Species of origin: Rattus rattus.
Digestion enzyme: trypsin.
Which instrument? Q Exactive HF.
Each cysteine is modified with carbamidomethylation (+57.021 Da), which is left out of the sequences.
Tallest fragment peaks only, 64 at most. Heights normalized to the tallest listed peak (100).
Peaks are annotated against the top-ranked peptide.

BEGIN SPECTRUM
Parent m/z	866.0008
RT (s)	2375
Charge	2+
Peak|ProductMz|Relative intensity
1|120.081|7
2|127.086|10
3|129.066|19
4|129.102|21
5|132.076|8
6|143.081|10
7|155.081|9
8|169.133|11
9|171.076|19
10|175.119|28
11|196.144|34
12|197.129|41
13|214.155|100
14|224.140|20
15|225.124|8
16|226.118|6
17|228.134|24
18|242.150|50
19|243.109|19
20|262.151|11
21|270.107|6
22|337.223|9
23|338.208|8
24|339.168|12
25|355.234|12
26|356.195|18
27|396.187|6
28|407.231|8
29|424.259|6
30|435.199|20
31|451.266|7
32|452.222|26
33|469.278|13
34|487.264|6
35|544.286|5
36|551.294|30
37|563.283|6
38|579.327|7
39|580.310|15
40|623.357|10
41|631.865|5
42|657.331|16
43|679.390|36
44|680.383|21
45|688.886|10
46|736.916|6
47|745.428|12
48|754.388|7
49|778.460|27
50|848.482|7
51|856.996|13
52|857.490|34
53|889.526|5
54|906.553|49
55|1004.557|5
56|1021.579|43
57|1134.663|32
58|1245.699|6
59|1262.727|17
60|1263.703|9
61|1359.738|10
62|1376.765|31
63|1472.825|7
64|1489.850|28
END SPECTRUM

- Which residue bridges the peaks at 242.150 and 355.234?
  Taking the difference yields 113.084, in agreement with leucine or isoleucine (L/I), residue mass 113.084.

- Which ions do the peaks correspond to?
  y1+	175.119
y2+	262.151
y3+	452.222
y4+	551.294
y5+	679.390
y6+	778.460
y7+	906.553
y8+	1021.579
y9+	1134.663
y10+	1262.727
y10++	631.865
y11+	1376.765
y11++	688.886
y12+	1489.850
y12++	745.428
b2+	242.150
b3+	355.234
b4+	469.278
y3-NH3+	435.199
y7-NH3+	889.526
y8-NH3+	1004.557
y10-NH3+	1245.699
y10-NH3++	623.357
y11-NH3+	1359.738
y12-NH3+	1472.825
y12-NH3++	736.916
b2-H2O+	224.140
b2-NH3+	225.124
b3-H2O+	337.223
b3-NH3+	338.208
b4-H2O+	451.266
b5-H2O+	579.327
b5-NH3+	580.310
a2+	214.155
parent-H2O++	856.996
parent-NH3++	857.490
LN internal	228.134
NQ internal	243.109
LNQ internal	356.195

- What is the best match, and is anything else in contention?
  QILNQIDKVKVW(+3.99)SR
Assignment confidence: good
Close rivals: nothing close

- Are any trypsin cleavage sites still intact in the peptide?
  The peptide has 2, after K8 and K10.

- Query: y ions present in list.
  y1, y2, y3, y4, y5, y6, y7, y8, y9, y10, y11 and y12.